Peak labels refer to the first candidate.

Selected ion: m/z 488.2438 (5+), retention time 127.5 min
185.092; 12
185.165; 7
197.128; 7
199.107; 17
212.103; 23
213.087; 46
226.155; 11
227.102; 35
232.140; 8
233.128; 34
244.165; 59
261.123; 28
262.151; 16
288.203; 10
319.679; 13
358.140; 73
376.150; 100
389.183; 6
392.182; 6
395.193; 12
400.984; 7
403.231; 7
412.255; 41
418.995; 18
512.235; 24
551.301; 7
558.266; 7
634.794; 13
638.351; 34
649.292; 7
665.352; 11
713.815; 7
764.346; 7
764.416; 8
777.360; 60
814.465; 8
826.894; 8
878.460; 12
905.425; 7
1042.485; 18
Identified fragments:
* 226.155 = y2-H2O
* 244.165 = y2
* 319.679 = y6^2+
* 389.183 = b6^2+
* 395.193 = int PEPA
* 412.255 = y4
* 512.235 = int PELGD
* 634.794 = b10^2+
* 638.351 = y6
* 777.360 = b6
* 826.894 = b14^2+
* 905.425 = b7
* 1042.485 = b8
Ranking:
1. KFNSHYQHPELGDVFPEPAPK, 0.90
Mods: none
Precursor mass error: -1.5 ppm
Intensity explained: 37%
Observed mass: 2436.183 Da
Stretches of unproven order: K1-Y6, P9-E10, L11-V14, P16-E17, P18-A19, P20-K21

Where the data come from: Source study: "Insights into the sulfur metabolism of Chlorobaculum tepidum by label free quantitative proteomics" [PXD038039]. Sample: Chlorobaculum tepidum TLS. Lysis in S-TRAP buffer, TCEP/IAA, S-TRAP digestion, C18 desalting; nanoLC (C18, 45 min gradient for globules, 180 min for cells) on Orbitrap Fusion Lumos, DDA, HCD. Sample conditions: material: whole cell lysate; time: 20 hours post incubation. Digestion protease: trypsin. Spectra were acquired by HCD fragmentation.